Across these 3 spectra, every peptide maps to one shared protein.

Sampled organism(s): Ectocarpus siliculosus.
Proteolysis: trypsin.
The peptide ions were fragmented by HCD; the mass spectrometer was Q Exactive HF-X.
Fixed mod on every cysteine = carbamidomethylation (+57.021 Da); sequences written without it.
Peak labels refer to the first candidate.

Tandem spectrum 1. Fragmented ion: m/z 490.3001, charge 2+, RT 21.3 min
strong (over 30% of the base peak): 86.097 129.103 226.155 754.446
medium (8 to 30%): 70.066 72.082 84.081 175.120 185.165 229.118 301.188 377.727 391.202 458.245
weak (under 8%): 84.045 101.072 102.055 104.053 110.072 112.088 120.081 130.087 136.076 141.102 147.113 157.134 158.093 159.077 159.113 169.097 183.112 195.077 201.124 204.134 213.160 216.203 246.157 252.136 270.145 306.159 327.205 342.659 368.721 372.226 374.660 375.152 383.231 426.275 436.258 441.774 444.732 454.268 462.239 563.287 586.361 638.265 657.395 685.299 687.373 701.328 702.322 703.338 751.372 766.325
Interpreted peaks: 147.113 [y1]; 204.134 [y2]; 301.188 [y3]; 372.226 [y4]; 586.361 [y6]; 657.395 [y7]; 754.446 [y8]; 377.727 [y8²⁺]; 441.774 [y9²⁺]; 226.155 [b2]; 129.103 [y1-H2O]; 130.087 [y1-NH3]; 368.721 [y8-H2O²⁺]; 252.136 [internal PAT-H2O]; 270.145 [internal PAT]; 383.231 [internal PATI]; 454.268 [internal PATIA]; 70.066 [immonium P]; 84.081 [immonium K-NH3]; 86.097 [immonium L/I]
Proposed sequence: PKPATIAPGK
Estimated confidence: confident

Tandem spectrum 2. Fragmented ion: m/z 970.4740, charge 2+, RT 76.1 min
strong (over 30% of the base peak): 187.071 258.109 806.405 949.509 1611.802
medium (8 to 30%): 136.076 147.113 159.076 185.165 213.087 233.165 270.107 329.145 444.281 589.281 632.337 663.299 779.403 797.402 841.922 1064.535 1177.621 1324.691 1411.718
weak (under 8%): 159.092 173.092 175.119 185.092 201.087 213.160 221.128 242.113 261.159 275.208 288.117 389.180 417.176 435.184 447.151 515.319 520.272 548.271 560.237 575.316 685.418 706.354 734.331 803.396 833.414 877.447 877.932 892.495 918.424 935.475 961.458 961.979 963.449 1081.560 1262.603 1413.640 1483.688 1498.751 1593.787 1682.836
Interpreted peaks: 147.113 [y1]; 275.208 [y2]; 575.316 [y6]; 632.337 [y7]; 779.403 [y8]; 892.495 [y9]; 949.509 [y10]; 1064.535 [y11]; 1177.621 [y12]; 1324.691 [y13]; 1411.718 [y14]; 1498.751 [y15]; 1611.802 [y16]; 806.405 [y16²⁺]; 1682.836 [y17]; 841.922 [y17²⁺]; 877.447 [y18²⁺]; 187.071 [b2]; 258.109 [b3]; 329.145 [b4]; 1593.787 [y16-H2O]; 797.402 [y16-H2O²⁺]; 833.414 [y17-NH3²⁺]; 159.076 [a2]; 961.458 [precursor-H2O²⁺]; 173.092 [internal P(+15.99)S-CO]; 185.092 [internal AP(+15.99)]; 201.087 [internal P(+15.99)S]; 233.165 [internal FL-CO]; 261.159 [internal FL]; 270.107 [internal P(+15.99)SS-H2O]; 288.117 [internal P(+15.99)SS]; 435.184 [internal P(+15.99)SSF]; 548.271 [internal P(+15.99)SSFL]; 663.299 [internal P(+15.99)SSFLD]
Proposed sequence: DAAAP(+15.99)SSFLDGLFGGGGEKK
Estimated confidence: probable

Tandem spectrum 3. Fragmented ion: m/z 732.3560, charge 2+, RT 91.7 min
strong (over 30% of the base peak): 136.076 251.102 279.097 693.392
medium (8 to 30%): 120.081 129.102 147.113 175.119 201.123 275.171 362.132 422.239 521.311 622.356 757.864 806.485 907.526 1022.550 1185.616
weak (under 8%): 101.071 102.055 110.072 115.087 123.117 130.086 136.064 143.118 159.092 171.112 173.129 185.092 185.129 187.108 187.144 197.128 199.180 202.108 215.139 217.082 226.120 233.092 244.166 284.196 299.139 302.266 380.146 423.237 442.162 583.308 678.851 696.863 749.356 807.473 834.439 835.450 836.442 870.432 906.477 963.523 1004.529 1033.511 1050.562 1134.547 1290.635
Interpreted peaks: 147.113 [y1]; 275.171 [y3]; 422.239 [y4]; 521.311 [y5]; 622.356 [y6]; 693.392 [y7]; 806.485 [y8]; 907.526 [y9]; 1022.550 [y10]; 1185.616 [y11]; 279.097 [b2]; 442.162 [b3]; 129.102 [y1-H2O]; 130.086 [y1-NH3]; 201.123 [y2-NH3]; 251.102 [a2]; 185.129 [internal LA]; 187.144 [internal TL-CO]; 197.128 [internal TL-H2O]; 215.139 [internal TL]; 217.082 [internal DT]; 362.132 [internal YDT-H2O]; 380.146 [internal YDT]; 120.081 [immonium F]; 136.076 [immonium Y]
Proposed sequence: N(+0.98)YYDTLATVFGAK
Estimated confidence: probable

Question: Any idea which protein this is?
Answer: ZNF598/HEL2 PAH domain-containing protein (Esi_0638_0005, D7G5E7).

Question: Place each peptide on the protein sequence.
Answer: PKPATIAPGK (131-140), DAAAPSSFLDGLFGGGGEKK (530-549), NYYDTLATVFGAK (961-973).

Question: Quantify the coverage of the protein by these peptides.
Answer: Of 1003 residues, they cover 43 (4%).